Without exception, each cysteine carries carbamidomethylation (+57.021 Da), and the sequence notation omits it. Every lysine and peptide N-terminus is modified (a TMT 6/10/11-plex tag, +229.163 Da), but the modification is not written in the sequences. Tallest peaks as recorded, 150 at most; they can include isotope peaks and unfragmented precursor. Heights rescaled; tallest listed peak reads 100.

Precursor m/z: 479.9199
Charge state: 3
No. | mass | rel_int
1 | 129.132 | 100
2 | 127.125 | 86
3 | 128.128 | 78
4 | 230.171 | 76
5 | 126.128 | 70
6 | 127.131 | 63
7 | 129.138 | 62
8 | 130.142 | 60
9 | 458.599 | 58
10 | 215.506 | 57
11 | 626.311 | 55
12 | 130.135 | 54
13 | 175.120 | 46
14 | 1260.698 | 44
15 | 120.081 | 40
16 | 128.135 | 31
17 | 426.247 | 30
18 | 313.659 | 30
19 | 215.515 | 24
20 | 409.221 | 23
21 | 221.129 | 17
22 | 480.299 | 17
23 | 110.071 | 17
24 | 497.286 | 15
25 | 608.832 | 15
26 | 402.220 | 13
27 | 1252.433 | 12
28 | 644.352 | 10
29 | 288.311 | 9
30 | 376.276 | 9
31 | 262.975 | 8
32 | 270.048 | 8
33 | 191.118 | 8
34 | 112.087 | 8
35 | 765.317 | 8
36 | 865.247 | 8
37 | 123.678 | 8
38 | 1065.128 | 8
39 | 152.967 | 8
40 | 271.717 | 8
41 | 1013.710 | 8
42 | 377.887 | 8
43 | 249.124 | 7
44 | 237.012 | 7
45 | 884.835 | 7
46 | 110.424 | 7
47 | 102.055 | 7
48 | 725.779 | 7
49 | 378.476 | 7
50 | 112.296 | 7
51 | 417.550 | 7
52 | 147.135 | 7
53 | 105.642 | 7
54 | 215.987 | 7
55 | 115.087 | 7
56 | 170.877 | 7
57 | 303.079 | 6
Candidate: HGSDPAFAPGPR (confidence 90%)
Mods: only the fixed ones
Precursor error: +1.1 ppm
Bonds covered: 5 of 11
From protein: Protein FAM83H (FAM83H, Q6ZRV2)
Protein's organism: Homo sapiens
Measured neutral mass: 1436.738 Da
Stretches of unproven order: H1-D4, P5-A6, P9-P11
Assignments:
m/z 110.07: imm. H
m/z 112.09: imm. R-17
m/z 120.08: imm. F
m/z 126.13: tag reporter
m/z 127.13: tag reporter
m/z 127.13: tag reporter
m/z 128.13: tag reporter
m/z 128.14: tag reporter
m/z 129.13: tag reporter
m/z 129.14: tag reporter
m/z 130.14: tag reporter
m/z 130.14: tag reporter
m/z 175.12: y1
m/z 230.17: tag ion
m/z 313.66: b4^2
m/z 409.22: y4-17
m/z 426.25: y4
m/z 497.29: y5
m/z 626.31: b4
m/z 644.35: y6

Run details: Origin (species): Homo sapiens. Recorded for this sample: strain: iPSC line with NKX2-1 GFP and SFTPC tdTomato reporters; material: iPSC-derived alveolar epithelial type 2 cells; genotype: doxycycline-inducible KRAS G12D in AAVS1; extract: whole proteome; tmt mix: doxycycline vs vehicle. Protein cleavage by trypsin. MS used: Q Exactive HF-X. The software merged each recognised isotope cluster into one peak at charge 1.